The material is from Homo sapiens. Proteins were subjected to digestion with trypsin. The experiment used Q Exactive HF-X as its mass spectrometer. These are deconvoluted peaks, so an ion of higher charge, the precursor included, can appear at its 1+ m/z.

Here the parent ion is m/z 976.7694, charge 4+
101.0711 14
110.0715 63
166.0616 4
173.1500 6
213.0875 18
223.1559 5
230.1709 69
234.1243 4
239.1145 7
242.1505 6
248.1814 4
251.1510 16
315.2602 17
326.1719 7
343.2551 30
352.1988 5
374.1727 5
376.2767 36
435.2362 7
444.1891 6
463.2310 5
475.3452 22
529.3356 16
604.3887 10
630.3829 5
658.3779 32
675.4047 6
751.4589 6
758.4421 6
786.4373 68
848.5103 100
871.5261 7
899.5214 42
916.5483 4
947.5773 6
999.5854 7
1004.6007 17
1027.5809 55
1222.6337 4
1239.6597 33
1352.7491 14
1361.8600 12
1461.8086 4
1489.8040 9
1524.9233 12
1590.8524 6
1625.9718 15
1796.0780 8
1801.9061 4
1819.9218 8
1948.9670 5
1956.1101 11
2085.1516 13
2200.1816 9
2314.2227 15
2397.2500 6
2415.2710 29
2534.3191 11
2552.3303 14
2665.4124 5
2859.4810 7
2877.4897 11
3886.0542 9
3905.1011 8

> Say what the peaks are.
376.2767 is y1, 475.3452 is y2, 604.3887 is y3, 751.4589 is y4, 848.5103 is y5, 947.5773 is y6, 1004.6007 is y7, 1361.8600 is y8, 1524.9233 is y9, 1625.9718 is y10, 1796.0780 is y12, 1956.1101 is y13, 2085.1516 is y14, 2200.1816 is y15, 2314.2227 is y16, 2415.2710 is y17, 2552.3303 is y18, 2665.4124 is y19, 2877.4897 is y21, 343.2551 is b1, 529.3356 is b2, 658.3779 is b3, 786.4373 is b4, 899.5214 is b5, 1027.5809 is b6, 1239.6597 is b8, 1352.7491 is b9, 1489.8040 is b10, 1590.8524 is b11, 1819.9218 is b13, 1948.9670 is b14, 2397.2500 is y17-H2O, 2534.3191 is y18-H2O, 2859.4810 is y21-H2O, 1222.6337 is b8-NH3, 1801.9061 is b13-H2O, 315.2602 is a1, 630.3829 is a3, 758.4421 is a4, 871.5261 is a5, 999.5854 is a6, 1461.8086 is a10, 213.0875 is PD internal, 223.1559 is LH-CO internal, 239.1145 is HT internal, 242.1505 is QI internal, 251.1510 is LH internal, 326.1719 is PDL internal, 352.1988 is LHT internal, 374.1727 is PFE internal, 444.1891 is WEQ internal, 463.2310 is PDLH internal, 101.0711 is immonium Q, 110.0715 is immonium H, 230.1709 is cleaved tag

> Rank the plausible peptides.
(tmt)-IWEQIQPDLHTNDEC(cam)VATYK(tmt)GVPFEVK(tmt)
Certainty: 99%
Alternative assignments: none

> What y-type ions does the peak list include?
y1, y2, y3, y4, y5, y6, y7, y8, y9, y10, y12, y13, y14, y15, y16, y17, y18, y19 and y21.